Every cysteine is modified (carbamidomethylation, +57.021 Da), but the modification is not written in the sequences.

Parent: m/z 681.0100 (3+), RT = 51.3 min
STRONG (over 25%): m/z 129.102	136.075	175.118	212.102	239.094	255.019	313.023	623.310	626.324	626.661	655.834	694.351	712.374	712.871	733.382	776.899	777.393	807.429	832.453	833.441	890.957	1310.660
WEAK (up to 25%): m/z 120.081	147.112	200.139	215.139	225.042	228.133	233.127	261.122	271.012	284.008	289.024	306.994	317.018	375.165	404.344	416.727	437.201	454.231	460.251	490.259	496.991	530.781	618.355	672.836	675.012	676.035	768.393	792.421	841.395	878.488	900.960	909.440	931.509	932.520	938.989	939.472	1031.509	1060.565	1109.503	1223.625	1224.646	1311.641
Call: YPN[Deamidated]IELSYEVVDKDSIR, 70%; alternatively YPNIELSYEVVDKDSIR at M+1, 25%
The extra dalton could be deamidation or an isotope peak.
Source protein: U5 small nuclear ribonucleoprotein 200 kDa helicase (SNRNP200, O75643) | Taxon: Homo sapiens | Observed mass: 2040.008 Da
Explained peaks (top candidate): 136.075 = imm(Y), 175.118 = y1, 233.127 = a2, 261.122 = b2, 416.727 = y7^2+, 490.259 = y4, 530.781 = y9^2+, 618.355 = y5, 655.834 = y11^2+, 675.012 = precursor-H2O^3+, 712.374 = y12^2+, 712.871 = y12^2+ isotope, 733.382 = y6, 768.393 = y13-NH3^2+, 776.899 = y13^2+, 832.453 = y7, 833.441 = y14^2+, 890.957 = y15^2+, 931.509 = y8, 939.472 = y16^2+, 1060.565 = y9, 1223.625 = y10, 1310.660 = y11

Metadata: Organism: Homo sapiens. Enzyme: trypsin. Ions fragmented via HCD.